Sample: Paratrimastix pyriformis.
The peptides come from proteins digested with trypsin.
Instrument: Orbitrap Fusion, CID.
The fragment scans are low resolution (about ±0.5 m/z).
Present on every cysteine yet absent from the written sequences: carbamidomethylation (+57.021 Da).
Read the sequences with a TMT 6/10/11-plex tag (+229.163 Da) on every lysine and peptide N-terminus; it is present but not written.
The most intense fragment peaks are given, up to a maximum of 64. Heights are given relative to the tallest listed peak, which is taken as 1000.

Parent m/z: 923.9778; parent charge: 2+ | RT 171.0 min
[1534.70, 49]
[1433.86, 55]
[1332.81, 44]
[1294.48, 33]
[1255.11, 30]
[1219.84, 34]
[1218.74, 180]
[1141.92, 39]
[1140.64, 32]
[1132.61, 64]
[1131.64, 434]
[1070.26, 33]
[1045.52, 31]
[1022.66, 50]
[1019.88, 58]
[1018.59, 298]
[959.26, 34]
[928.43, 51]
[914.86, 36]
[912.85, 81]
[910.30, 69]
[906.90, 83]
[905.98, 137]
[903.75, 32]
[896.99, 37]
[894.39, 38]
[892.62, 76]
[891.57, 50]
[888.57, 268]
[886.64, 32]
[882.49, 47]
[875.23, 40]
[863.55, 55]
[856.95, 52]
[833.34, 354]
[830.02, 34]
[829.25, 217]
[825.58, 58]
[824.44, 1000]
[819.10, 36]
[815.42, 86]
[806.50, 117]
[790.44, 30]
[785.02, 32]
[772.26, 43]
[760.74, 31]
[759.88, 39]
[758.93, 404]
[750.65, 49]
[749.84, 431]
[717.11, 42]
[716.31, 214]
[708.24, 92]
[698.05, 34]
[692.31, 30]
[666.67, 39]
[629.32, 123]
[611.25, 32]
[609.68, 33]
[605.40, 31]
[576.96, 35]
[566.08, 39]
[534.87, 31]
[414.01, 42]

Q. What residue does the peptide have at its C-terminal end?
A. Tyrosine, written Y.

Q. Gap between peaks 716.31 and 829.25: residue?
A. Gap: 112.94 | Match: leucine or isoleucine (L/I) | Residue mass: 113.08

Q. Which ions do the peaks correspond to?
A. 605.40 [b3] | 611.25 [y6-H2O] | 629.32 [y6] | 692.31 [b4] | 716.31 [y7] | 717.11 [y7 M+1] | 806.50 [b5] | 829.25 [y8] | 891.57 [a6] | 928.43 [y9] | 1018.59 [b7] | 1131.64 [b8] | 1132.61 [b8 M+1] | 1218.74 [b9] | 1219.84 [b9 M+1] | 1332.81 [b11] | 1433.86 [b12]

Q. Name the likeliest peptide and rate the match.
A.
#1 DLFSNIVLSGGTTMY | very high

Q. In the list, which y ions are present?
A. y6, y7, y8 and y9.

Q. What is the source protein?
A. Actin 2 (PAPYR_5869, A0ABQ8UGT6), residues 379 to 393.

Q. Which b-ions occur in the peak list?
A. b3, b4, b5, b7, b8, b9, b11 and b12.